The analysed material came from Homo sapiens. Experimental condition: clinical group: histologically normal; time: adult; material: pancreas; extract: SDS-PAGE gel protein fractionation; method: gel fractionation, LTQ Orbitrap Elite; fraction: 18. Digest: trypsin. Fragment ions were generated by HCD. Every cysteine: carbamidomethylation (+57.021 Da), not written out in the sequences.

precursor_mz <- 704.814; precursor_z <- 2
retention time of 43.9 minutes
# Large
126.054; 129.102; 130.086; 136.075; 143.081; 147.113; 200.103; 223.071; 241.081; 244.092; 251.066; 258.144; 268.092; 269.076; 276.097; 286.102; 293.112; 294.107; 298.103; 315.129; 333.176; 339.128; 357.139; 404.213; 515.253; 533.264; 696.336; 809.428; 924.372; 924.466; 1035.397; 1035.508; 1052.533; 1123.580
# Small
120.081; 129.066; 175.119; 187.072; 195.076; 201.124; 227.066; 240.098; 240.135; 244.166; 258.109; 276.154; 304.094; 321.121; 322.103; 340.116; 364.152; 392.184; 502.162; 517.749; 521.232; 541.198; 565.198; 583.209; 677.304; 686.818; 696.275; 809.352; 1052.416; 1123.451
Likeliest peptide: (ac)-QDAQDLYEAGEK (very strong)
Modifications: acetylation on the N-terminus
Organism: Homo sapiens
Matched peaks:
ion	m/z
y1	147.113
y2	276.154
y3	333.176
y4	404.213
b2	286.102
b3	357.139
y1-18	129.102
y1-17	130.086
y2-18	258.144
b2-18	268.092
b2-17	269.076
b3-18	339.128
b3-17	340.116
b6-17	696.275
a1	143.081
a2	258.109
int AG	129.066
int DA	187.072
int AQ	200.103
int QD	244.092
int YE	293.112
int DAQ	315.129
Y immonium	136.075